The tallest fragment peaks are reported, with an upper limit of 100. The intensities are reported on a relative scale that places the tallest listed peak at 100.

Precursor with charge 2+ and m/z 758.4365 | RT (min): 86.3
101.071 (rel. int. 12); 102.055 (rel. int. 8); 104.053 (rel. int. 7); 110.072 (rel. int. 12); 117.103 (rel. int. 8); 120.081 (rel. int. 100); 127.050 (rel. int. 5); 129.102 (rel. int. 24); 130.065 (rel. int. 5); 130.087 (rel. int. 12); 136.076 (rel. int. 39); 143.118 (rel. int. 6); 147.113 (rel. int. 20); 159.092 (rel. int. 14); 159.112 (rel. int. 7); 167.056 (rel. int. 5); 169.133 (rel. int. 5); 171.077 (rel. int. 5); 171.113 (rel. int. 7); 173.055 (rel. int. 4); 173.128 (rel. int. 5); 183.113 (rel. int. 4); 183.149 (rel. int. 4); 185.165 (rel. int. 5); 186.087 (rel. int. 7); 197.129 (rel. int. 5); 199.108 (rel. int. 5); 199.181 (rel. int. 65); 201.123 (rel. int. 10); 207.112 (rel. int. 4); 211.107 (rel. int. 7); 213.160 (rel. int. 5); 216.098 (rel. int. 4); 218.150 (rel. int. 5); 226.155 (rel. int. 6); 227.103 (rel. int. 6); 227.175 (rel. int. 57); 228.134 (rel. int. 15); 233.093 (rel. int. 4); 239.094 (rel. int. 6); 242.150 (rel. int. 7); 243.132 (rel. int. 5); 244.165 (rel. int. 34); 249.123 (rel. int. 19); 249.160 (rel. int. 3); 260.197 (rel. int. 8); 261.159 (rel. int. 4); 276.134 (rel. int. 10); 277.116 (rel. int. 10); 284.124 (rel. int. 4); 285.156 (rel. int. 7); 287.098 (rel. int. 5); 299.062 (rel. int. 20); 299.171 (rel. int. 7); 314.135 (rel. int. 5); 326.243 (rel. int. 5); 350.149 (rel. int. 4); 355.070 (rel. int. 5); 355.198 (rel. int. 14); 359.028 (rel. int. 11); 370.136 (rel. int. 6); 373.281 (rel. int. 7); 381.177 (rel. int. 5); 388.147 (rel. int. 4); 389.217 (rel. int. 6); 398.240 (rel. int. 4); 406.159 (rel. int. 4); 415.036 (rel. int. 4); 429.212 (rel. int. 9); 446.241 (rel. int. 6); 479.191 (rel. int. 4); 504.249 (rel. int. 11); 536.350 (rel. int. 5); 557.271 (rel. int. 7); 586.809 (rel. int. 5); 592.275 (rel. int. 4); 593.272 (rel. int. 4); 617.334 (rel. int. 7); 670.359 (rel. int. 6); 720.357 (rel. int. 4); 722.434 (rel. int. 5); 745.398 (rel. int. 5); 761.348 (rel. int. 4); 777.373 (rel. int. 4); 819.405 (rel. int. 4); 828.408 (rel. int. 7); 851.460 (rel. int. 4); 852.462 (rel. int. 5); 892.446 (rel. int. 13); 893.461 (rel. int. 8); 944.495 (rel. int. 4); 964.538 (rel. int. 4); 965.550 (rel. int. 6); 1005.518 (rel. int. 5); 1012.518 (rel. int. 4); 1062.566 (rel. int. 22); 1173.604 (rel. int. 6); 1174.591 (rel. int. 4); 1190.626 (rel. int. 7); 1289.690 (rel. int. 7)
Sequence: LIVQGLFQIMEPK (99%)
Theoretical neutral mass: 1514.8531 Da
Precursor error: +3.5 ppm
Explained intensity: 56%
Backbone bonds with an ion: 8 of 12
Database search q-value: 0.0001
From protein: V-type proton ATPase subunit E (Vha26, P54611)
Annotated peaks: 120.081 F immonium, 199.181 a2, 227.175 b2, 244.165 y2, 129.102 y1-H2O, 1062.566 y9, 147.113 y1, 228.134 int VQ, 355.198 y3-H2O, 130.087 y1-NH3, 101.071 Q immonium, 504.249 y4, 276.134 int FQ, 102.055 E immonium, 1289.690 y11, 104.053 M immonium, 285.156 int VQG, 171.113 int GL, 186.087 int QG, 299.171 int QGL, 617.334 y5, 242.150 int QI, 1190.626 y10, 143.118 int GL-CO, 227.103 int EP, 1173.604 y10-NH3, 226.155 y2-H2O, 389.217 int LFQ, 446.241 int QGLF, 185.165 int IV-CO, 745.398 y6, 199.108 int EP-CO, 326.243 b3, 213.160 int IV, 586.809 y10-H2O^2+, 398.240 int IVQG, 261.159 int LF

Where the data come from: In terms of species, the sample is from Drosophila melanogaster. Enzyme: trypsin. Which instrument and fragmentation? Q Exactive and HCD.